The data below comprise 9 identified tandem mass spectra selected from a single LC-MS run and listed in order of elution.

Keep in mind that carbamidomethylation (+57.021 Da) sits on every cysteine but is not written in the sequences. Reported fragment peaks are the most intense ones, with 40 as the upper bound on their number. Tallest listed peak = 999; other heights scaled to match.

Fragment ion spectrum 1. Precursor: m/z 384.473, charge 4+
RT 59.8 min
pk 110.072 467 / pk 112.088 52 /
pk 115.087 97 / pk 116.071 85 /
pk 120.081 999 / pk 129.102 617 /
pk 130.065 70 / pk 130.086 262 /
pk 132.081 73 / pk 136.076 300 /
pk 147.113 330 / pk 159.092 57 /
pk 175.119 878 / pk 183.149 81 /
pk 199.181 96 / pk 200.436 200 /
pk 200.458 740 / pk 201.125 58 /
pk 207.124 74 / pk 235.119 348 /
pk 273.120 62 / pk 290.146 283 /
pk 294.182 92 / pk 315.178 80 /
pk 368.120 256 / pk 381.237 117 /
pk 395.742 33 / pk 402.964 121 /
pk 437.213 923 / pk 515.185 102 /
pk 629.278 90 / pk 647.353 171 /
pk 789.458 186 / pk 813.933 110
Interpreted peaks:
175.12 y1 +R
290.15 y2 +D
437.21 y3 +F
647.35 y5 +PI
789.46 b7
273.12 y2-NH3
315.18 y5-H2O 2+
207.12 internal-PH-CO
235.12 internal-PH
110.07 immonium H
112.09 immonium R-NH3
120.08 immonium F
Rank 1: IKEALPHVPIFDR - high, 90%
Modified residues: none | Elemental formula: C72H115N19O18 | Theoretical neutral mass: 1533.8667 Da | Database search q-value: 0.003 | Protein's organism: Apis mellifera | Neutral mass: 1533.863 Da

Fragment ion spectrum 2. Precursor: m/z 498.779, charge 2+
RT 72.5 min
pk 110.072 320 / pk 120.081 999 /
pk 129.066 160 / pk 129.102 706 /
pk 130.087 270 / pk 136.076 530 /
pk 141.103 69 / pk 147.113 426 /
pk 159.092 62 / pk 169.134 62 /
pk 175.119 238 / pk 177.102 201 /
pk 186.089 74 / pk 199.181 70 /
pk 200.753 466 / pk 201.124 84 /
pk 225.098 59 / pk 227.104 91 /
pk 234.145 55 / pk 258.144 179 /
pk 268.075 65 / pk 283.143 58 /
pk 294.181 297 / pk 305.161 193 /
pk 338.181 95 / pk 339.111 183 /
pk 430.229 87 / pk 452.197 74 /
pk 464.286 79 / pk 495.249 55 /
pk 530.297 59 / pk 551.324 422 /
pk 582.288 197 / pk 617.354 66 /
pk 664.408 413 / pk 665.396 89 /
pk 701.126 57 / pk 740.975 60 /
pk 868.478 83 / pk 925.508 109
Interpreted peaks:
147.11 y1 +K
294.18 y2 +F
464.29 y4 +GL
551.32 y5 +S
664.41 y6 +L
868.48 y8 +GF
925.51 y9 +G
129.07 b2 +AG
186.09 b3 +G
129.10 y1-H2O
130.09 y1-NH3
201.12 internal-LS
258.14 internal-LSG
120.08 immonium F
Rank 1: AGGFLSGLFK - very high, 99%
Modified residues: none | Elemental formula: C48H73N11O12 | Theoretical neutral mass: 995.5440 Da | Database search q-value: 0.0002 | Protein's organism: Apis mellifera | Neutral mass: 995.543 Da

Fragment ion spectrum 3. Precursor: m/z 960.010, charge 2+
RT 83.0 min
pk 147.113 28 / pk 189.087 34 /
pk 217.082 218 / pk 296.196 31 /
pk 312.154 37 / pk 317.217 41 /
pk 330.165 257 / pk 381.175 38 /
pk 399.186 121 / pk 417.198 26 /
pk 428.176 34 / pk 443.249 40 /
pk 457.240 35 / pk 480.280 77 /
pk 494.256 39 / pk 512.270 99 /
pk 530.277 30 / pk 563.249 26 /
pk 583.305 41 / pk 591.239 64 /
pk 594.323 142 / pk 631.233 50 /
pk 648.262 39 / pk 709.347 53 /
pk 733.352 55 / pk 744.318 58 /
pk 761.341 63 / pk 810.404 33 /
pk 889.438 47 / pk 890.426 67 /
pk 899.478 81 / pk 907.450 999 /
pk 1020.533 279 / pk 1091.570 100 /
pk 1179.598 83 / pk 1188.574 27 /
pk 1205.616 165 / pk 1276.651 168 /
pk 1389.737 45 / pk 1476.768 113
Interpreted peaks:
147.11 y1 +K
317.22 y3 +GI
480.28 y4 +Y
594.32 y5 +N
709.35 y6 +D
810.40 y7 +T
907.45 y8 +P
1020.53 y9 +L
1091.57 y10 +A
1205.62 y11 +N
1276.65 y12 +A
1389.74 y13 +L
1476.77 y14 +S
217.08 b2 +SE
330.17 b3 +L
443.25 b4 +L
530.28 b5 +S
899.48 b9
889.44 y8-H2O
890.43 y8-NH3
312.15 b3-H2O
512.27 b5-H2O
189.09 a2
428.18 internal-PTDN
591.24 internal-PTDNY
648.26 internal-PTDNYG
Rank 1: SELLSLANALPTDNYGIK - very high, 99%
Modified residues: none | Elemental formula: C85H139N21O29 | Theoretical neutral mass: 1918.0048 Da | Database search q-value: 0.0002 | Protein's organism: Apis mellifera | Neutral mass: 1918.005 Da

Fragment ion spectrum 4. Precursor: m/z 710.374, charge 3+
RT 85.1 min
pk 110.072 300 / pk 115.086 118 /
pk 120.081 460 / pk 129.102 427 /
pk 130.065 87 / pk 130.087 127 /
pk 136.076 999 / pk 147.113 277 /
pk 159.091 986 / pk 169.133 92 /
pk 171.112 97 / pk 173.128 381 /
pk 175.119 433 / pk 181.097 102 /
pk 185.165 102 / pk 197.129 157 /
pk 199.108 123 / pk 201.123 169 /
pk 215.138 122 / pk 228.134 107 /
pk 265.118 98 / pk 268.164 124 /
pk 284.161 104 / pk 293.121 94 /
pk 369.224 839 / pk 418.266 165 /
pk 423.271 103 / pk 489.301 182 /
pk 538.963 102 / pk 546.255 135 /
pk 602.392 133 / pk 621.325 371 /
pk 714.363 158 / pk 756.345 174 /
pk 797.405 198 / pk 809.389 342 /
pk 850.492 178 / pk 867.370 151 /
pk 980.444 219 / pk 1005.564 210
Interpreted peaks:
147.11 y1 +K
418.27 y4 +SIA
489.30 y5 +A
602.39 y6 +L
850.49 y8 +TF
867.37 b8
980.44 b9 +L
129.10 y1-H2O
130.09 y1-NH3
201.12 y2-NH3
115.09 a2
110.07 immonium H
120.08 immonium F
159.09 immonium W
Rank 1: AAWASDHQLPTTTFLASIAK - high, 90%
Modified residues: none | Elemental formula: C97H149N25O29 | Theoretical neutral mass: 2128.0953 Da | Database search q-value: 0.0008 | Protein's organism: Apis mellifera | Neutral mass: 2128.100 Da

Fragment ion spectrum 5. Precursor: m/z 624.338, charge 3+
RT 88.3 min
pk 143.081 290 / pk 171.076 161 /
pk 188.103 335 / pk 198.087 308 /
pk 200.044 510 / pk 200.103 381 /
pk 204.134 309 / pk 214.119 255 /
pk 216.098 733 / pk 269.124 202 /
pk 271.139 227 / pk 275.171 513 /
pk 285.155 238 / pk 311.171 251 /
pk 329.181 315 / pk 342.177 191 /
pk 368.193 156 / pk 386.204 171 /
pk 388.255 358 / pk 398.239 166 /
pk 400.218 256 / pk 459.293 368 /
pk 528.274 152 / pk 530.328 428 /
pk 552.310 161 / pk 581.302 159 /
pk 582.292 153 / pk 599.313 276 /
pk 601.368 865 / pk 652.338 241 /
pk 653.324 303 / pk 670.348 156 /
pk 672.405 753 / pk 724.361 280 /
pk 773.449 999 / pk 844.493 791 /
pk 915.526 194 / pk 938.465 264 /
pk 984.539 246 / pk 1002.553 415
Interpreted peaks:
204.13 y2 +GK
275.17 y3 +A
388.26 y4 +L
459.29 y5 +A
530.33 y6 +A
601.37 y7 +A
672.41 y8 +A
773.45 y9 +T
844.49 y10 +A
915.53 y11 +A
1002.55 y12 +S
216.10 b2 +NT
329.18 b3 +L
400.22 b4 +A
528.27 b5 +Q
599.31 b6 +A
670.35 b7 +A
984.54 y12-H2O
198.09 b2-H2O
311.17 b3-H2O
581.30 b6-H2O
582.29 b6-NH3
652.34 b7-H2O
653.32 b7-NH3
724.36 b8-NH3
938.47 b10-H2O
188.10 a2
143.08 internal-AA
200.10 internal-AQ
214.12 internal-AAA
271.14 internal-AQA
285.16 internal-AAAA
342.18 internal-AQAA
Rank 1: NTLAQAAAQSAATAAAALAGK - very high, 99%
Modified residues: none | Elemental formula: C78H135N25O28 | Theoretical neutral mass: 1869.9908 Da | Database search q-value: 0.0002 | Protein's organism: Apis mellifera | Neutral mass: 1869.992 Da

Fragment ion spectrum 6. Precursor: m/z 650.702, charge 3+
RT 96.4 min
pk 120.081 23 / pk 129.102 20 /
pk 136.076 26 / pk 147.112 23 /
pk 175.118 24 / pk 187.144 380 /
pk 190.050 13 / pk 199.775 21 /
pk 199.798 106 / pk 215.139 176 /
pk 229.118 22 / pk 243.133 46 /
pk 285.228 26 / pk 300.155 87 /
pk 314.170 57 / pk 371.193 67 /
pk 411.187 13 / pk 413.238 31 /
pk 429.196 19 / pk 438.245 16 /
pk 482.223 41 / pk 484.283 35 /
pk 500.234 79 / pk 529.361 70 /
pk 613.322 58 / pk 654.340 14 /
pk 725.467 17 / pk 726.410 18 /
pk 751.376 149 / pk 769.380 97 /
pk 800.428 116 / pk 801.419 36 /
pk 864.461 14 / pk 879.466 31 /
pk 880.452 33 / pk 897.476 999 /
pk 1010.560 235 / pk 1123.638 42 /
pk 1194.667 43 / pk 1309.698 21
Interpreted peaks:
147.11 y1 +K
800.43 y7
897.48 y8 +P
1010.56 y9 +L
1123.64 y10 +I
1194.67 y11 +A
1309.70 y12 +D
215.14 b2 +TL
129.10 y1-H2O
879.47 y8-H2O
880.45 y8-NH3
187.14 a2
229.12 internal-LD
243.13 internal-IE
300.16 internal-ALD
314.17 internal-IEA
371.19 internal-ALDA
413.24 internal-LDAI
429.20 internal-EALD
438.25 internal-PPSR
Rank 1: TLIEALDAILPPSRPTDK - high, 90%
Modified residues: none | Elemental formula: C87H148N22O28 | Theoretical neutral mass: 1949.0833 Da | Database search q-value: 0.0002 | Protein's organism: Apis mellifera | Neutral mass: 1949.084 Da

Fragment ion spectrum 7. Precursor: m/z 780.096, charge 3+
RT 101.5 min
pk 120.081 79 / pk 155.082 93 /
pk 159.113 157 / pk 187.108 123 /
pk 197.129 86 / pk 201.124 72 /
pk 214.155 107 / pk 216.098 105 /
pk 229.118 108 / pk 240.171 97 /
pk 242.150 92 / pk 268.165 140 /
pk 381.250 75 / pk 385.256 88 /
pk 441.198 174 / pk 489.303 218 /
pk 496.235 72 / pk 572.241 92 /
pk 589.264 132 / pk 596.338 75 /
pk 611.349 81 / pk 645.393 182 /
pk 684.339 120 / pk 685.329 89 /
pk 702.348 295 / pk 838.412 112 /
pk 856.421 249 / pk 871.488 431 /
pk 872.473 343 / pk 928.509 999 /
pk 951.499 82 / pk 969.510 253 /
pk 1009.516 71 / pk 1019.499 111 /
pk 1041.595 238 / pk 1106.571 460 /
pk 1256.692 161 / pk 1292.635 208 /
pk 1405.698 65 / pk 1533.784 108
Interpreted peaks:
489.30 y4
645.39 y6 +GV
871.49 y8 +PE
928.51 y9 +G
1041.60 y10 +L
1256.69 y12 +SQ
242.15 b2 +QI
589.26 b5 +TDM
702.35 b6 +L
856.42 b8 +PG
969.51 b9 +I
441.20 b4-NH3
572.24 b5-NH3
684.34 b6-H2O
685.33 b6-NH3
838.41 b8-H2O
951.50 b9-H2O
214.16 a2
155.08 internal-PG
201.12 internal-IS
216.10 internal-SQ
268.17 internal-LPG
381.25 internal-LPGI
596.34 internal-PGIISQ
Rank 1: QITDMLPGIISQLGPEGVTQLK - very high, 99%
Modified residues: none | Elemental formula: C103H176N26O33S | Theoretical neutral mass: 2337.2614 Da | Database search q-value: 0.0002 | Protein's organism: Apis mellifera | Neutral mass: 2337.266 Da

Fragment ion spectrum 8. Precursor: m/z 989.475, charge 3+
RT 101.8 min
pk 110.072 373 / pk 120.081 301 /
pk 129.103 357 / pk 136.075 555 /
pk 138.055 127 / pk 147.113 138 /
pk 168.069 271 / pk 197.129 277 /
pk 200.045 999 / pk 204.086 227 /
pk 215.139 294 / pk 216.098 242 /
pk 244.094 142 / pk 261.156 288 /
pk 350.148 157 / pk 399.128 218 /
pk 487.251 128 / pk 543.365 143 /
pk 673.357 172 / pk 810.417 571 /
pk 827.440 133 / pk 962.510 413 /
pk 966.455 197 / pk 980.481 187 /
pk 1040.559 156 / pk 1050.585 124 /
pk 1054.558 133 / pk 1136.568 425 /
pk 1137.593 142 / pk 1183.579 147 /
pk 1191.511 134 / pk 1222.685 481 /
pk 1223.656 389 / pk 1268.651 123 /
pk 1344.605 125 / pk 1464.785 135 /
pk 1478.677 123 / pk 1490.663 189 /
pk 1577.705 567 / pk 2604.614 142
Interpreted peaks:
147.11 y1 +K
261.16 y2 +N
673.36 y6
810.42 y7 +H
1054.56 y9 +MI
1183.58 y10 +E
1490.66 y12 +FC
1577.71 y13 +S
129.10 y1-H2O
1344.61 b24-H2O 2+
110.07 immonium H
120.08 immonium F
Rank 1: VSNEQFLNTAATLSFCEMIHNAQVNK - high, 90%
Modified residues: only the fixed ones | Elemental formula: C127H200N36O42S2 | Theoretical neutral mass: 2965.4062 Da | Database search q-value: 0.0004 | Protein's organism: Apis mellifera | Neutral mass: 2965.403 Da

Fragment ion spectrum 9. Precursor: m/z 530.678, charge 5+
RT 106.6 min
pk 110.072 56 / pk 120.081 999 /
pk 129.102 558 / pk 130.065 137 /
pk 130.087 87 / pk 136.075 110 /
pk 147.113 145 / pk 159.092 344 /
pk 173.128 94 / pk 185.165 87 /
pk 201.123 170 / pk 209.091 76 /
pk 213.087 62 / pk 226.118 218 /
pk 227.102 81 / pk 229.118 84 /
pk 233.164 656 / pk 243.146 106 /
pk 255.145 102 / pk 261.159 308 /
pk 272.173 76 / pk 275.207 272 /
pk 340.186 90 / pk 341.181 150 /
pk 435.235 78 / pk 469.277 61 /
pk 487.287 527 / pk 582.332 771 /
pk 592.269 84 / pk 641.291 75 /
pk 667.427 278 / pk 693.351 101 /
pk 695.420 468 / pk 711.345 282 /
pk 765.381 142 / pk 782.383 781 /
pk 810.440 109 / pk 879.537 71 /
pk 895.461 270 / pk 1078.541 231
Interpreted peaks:
147.11 y1 +K
275.21 y2 +K
487.29 y4 +PD
765.38 y6 +YD
261.16 b2 +FL
129.10 y1-H2O
130.09 y1-NH3
469.28 y4-H2O
243.15 b2-H2O
233.16 a2
173.13 internal-SL-CO
201.12 internal-SL
209.09 internal-PE-H2O
213.09 internal-DP
227.10 internal-PE
229.12 internal-VE
340.19 internal-PEL
341.18 internal-PDK
641.29 internal-PELWD
120.08 immonium F
136.08 immonium Y
159.09 immonium W
Rank 1: FLVENKPELWDSLANKYDPDKK - high, 90%
Modified residues: none | Elemental formula: C122H185N29O37 | Theoretical neutral mass: 2648.3486 Da | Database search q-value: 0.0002 | Neutral mass: 2648.354 Da

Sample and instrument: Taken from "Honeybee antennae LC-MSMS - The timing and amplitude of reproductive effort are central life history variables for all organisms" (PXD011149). Species sampled: Apis mellifera. The study asks why honey bees selected for royal jelly production raise far more queens, focusing on sensory differences in nurse bees. Antennal proteomes of nurse bees from unselected Italian bees and royal jelly bees (3 colonies each) were compared by label-free quantification. The protease used was trypsin. Instrument | Q Exactive.